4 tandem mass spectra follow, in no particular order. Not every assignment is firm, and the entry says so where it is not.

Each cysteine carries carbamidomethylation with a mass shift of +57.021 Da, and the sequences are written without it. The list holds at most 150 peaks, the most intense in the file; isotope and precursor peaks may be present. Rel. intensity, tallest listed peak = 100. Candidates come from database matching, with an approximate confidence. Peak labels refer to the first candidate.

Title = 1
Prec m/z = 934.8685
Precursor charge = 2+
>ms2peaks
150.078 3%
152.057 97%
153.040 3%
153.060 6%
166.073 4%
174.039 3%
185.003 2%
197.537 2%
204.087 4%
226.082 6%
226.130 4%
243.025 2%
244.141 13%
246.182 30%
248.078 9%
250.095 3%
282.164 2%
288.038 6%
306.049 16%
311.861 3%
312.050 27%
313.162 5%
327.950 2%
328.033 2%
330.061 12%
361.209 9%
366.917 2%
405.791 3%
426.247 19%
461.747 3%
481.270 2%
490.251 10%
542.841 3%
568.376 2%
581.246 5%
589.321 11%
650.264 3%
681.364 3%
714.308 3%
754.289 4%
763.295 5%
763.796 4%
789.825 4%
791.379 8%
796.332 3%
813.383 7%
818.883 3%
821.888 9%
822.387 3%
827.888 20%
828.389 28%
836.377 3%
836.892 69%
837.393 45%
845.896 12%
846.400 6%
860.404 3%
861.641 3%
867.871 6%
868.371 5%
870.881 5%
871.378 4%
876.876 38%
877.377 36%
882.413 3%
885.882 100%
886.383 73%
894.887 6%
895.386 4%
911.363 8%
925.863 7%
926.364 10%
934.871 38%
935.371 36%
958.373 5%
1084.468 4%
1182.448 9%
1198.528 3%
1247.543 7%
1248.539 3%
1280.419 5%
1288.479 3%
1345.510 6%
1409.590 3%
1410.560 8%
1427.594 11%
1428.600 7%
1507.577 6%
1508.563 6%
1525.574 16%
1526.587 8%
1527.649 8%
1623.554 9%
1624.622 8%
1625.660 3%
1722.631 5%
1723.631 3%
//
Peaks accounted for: y2+ = 246.182, y3+ = 361.209, y4+ = 490.251, y5+ = 589.321, y7+ = 791.379, y8+ = 958.373, y11+ = 1288.479, y12+ = 1345.510, b2+ = 244.141, b5+ = 581.246, b7+ = 796.332, b8+ = 911.363, b11+ = 1280.419, b14+ = 1623.554, b15+ = 1722.631, y8-H3PO4+ = 860.404, y12-H3PO4+ = 1247.543, b2-H2O+ = 226.130, b3-H3PO4+ = 313.162, b4-H3PO4+ = 426.247, b6-H2O+ = 650.264, b8-H3PO4+ = 813.383, b11-H3PO4+ = 1182.448, b13-H3PO4+ = 1410.560, b14-H3PO4+ = 1525.574, b14-H3PO4++ = 763.295, p-H3PO4++ = 885.882, p-H2O++ = 925.863, p-NH3++ = 926.364, p++ = 934.871, b14-H3PO4++ isotope = 763.796, p-H3PO4++ isotope = 886.383, p++ isotope = 935.371, y12-H3PO4+ isotope = 1248.539, b14-H3PO4+ isotope = 1526.587, b15+ isotope = 1723.631
Call: RSS[Phospho]IGSQDS[Phospho]SDVEDVK [fair] / RS[Phospho]SIGSQDS[Phospho]SDVEDVK [speculative]
Positional isomers that this scan does not fully resolve.

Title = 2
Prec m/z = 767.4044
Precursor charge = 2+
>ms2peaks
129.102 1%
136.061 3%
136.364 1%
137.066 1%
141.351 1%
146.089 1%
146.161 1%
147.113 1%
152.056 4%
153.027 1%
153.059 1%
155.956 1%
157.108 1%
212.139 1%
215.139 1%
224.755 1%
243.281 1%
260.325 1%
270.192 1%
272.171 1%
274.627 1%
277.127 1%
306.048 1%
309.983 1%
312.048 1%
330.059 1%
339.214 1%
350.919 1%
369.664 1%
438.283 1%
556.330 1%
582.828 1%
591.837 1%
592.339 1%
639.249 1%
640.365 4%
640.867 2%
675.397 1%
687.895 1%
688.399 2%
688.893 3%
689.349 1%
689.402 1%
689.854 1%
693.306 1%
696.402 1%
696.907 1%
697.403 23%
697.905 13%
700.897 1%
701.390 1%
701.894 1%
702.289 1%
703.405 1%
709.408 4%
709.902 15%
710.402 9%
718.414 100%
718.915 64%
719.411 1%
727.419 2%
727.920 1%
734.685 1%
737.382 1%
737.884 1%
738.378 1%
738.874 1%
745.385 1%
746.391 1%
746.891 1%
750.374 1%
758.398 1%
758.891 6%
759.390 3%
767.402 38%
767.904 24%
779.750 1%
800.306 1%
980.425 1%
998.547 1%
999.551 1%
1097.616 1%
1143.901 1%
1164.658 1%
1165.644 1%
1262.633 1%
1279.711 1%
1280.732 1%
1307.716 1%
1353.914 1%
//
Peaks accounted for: none
Call: unidentified

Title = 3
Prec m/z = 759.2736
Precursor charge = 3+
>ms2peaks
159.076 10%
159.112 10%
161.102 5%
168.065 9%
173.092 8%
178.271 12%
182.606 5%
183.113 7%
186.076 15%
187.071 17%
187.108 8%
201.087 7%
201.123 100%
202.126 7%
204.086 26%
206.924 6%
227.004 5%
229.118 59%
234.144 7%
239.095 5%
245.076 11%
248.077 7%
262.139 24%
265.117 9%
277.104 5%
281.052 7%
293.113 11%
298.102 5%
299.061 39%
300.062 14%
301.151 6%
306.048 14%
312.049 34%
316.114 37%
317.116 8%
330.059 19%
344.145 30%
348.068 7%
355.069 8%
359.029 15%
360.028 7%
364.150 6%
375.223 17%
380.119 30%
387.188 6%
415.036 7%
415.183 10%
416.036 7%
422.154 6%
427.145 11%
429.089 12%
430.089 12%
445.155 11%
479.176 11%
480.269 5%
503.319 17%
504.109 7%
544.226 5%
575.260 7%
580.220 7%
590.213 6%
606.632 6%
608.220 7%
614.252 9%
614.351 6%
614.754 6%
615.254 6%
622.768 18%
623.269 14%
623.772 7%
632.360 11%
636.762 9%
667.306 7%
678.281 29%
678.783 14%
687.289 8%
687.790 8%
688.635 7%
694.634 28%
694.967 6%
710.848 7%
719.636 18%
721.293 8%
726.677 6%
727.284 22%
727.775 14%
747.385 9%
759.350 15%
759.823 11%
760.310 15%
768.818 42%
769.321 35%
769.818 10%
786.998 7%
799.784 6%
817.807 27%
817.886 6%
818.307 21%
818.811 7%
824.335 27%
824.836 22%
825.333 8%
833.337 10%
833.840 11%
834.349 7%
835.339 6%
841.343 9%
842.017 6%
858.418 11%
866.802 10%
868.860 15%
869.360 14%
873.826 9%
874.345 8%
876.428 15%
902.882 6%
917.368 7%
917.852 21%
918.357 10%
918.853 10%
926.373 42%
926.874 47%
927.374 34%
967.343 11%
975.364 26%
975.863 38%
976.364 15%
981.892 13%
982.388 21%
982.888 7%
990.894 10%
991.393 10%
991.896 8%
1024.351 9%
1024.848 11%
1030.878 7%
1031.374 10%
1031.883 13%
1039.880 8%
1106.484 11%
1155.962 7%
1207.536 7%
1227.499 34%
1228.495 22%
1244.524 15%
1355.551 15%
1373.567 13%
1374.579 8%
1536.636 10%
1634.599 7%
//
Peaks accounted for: y2+ = 262.139, y3+ = 375.223, y4+ = 503.319, y5+ = 632.360, y6+ = 747.385, y7+ = 876.428, y9+ = 1106.484, y13++ = 866.802, y16++ = 1024.351, b2+ = 229.118, b3+ = 344.145, b4+ = 415.183, b5+ = 544.226, y5-H2O+ = 614.351, y7-H2O+ = 858.418, y13-H3PO4+ = 1634.599, y13-H3PO4++ = 817.807, y15-H3PO4++ = 917.852, y16-H3PO4++ = 975.364, y17-H3PO4++ = 1039.880, a2+ = 201.123, a4+ = 387.188, EDA-H2O internal = 298.102, EDA internal = 316.114, AEY internal = 364.150, EYE internal = 422.154, EDAE internal = 445.155, DAEY internal = 479.176, a2+ isotope = 202.126, EDA internal isotope = 317.116, y13-H3PO4++ isotope = 818.307, y13-H3PO4++ 2nd isotope = 818.811, y15-H3PO4++ isotope = 918.357, y15-H3PO4++ 2nd isotope = 918.853, y16-H3PO4++ isotope = 975.863, y16-H3PO4++ 2nd isotope = 976.364, y16++ isotope = 1024.848
Call: VEDAEYES[Phospho]S[Phospho]DDEDEKLDK [good] / VEDAEY[Phospho]ESS[Phospho]DDEDEKLDK [speculative] / VEDAEY[Phospho]ES[Phospho]SDDEDEKLDK [speculative]
Positional isomers that this scan does not fully resolve.
Elemental formula: C86H132N20O48P2; Stretches of unproven order: V1-E2, Y6-S9, D17-K18

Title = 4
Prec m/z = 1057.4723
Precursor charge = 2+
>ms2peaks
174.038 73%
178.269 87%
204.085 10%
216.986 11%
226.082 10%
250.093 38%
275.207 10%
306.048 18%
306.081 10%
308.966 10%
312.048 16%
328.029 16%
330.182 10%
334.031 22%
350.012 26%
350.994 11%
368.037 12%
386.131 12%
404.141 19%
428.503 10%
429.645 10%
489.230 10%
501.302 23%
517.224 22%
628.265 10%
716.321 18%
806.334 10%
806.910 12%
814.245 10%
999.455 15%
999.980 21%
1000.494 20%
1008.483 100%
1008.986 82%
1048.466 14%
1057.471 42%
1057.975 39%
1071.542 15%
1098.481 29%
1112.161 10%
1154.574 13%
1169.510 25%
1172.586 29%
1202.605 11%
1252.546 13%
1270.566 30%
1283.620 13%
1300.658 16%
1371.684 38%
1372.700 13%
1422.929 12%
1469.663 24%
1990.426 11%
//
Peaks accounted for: y2+ = 275.207, y4+ = 501.302, y9+ = 1098.481, y10+ = 1169.510, y11+ = 1270.566, y13+ = 1469.663, b4+ = 404.141, b5+ = 517.224, b7+ = 716.321, y10-H3PO4+ = 1071.542, y11-H3PO4+ = 1172.586, y11-H2O+ = 1252.546, y12-H3PO4+ = 1300.658, y13-H3PO4+ = 1371.684, y15-H3PO4++ = 806.910, b4-H2O+ = 386.131, a5+ = 489.230, p-H3PO4++ = 1008.483, p-H2O++ = 1048.466, p++ = 1057.471, p-H3PO4++ isotope = 1008.986, p++ isotope = 1057.975, y13-H3PO4+ isotope = 1372.700
Call: SNSDLQAQTASQSQS[Phospho]PEKK [fair] / SNSDLQAQTASQS[Phospho]QSPEKK [speculative]
Positional isomers that this scan does not fully resolve.

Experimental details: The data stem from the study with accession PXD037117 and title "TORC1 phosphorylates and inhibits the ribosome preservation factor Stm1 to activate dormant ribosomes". The study covers Saccharomyces cerevisiae and Homo sapiens. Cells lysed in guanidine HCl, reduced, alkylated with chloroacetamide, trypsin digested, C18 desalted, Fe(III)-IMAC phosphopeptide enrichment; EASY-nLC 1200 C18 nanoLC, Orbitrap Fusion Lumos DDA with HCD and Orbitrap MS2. Recorded on Orbitrap Fusion Lumos.